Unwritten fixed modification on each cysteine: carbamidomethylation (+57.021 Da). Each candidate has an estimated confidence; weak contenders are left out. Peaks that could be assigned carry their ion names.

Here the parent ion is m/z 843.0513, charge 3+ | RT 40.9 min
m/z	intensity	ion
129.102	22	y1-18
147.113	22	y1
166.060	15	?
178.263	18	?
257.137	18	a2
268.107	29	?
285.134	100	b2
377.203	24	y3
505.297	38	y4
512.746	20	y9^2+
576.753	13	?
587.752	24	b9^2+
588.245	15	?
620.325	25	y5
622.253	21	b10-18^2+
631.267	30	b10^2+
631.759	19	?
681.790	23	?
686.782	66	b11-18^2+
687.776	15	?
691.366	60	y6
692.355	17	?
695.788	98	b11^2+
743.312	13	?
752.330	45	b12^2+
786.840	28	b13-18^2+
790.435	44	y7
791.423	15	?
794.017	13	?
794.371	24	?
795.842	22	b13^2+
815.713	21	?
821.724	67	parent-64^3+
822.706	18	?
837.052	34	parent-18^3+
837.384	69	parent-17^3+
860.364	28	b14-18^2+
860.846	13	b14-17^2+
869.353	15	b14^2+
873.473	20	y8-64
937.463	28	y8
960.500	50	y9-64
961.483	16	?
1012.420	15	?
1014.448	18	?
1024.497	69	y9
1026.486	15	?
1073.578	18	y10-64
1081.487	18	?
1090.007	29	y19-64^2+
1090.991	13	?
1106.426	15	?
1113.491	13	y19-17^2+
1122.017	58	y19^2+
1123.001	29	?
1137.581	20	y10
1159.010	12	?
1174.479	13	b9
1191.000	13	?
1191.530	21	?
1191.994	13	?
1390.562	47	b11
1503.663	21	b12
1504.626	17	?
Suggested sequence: FHTVRDEECSELSM(ox)VADKTEK [99%]
Modifications: oxidation on M14
Mass error: -1.8 ppm
Cleavages seen: 12 of 20
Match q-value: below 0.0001
Measured neutral mass: 2526.132 Da
Stretches of unproven order: F1-H2, T3-C9, T19-E20

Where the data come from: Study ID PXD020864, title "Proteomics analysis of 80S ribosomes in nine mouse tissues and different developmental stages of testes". The sample under study is from Mus musculus. The proteins were cleaved with trypsin. Fragmentation by HCD; spectra measured on Orbitrap Fusion Lumos.